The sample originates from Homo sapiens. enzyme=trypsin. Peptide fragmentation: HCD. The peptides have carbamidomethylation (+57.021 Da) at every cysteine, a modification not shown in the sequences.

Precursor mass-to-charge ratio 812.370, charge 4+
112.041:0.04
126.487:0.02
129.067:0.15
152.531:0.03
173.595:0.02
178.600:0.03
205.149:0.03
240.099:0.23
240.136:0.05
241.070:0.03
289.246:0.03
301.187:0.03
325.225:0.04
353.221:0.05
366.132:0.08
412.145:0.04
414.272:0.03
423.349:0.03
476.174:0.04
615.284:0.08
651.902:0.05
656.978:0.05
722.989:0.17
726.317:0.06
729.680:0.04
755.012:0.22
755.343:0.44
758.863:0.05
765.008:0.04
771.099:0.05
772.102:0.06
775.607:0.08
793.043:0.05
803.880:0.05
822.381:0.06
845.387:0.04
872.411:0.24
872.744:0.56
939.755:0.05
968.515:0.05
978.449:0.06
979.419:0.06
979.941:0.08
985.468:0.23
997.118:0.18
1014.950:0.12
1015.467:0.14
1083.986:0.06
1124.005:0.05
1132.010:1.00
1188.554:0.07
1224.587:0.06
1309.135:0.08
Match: (carb)-SQGDSNPAAIPHAAEDIQGDDRWMSQHNR (60%)
Observed mass: 3245.451 Da
Peak identities: 1132.010 -> y19^2+, 872.744 -> y23^3+ 13C, 755.343 -> y19^3+ 13C, 872.411 -> y23^3+, 755.012 -> y19^3+, 1014.950 -> y17^2+, 615.284 -> y9^2+, 1188.554 -> y20^2+, 979.419 -> y16^2+, 353.221 -> PAAI internal, 240.136 -> PAA internal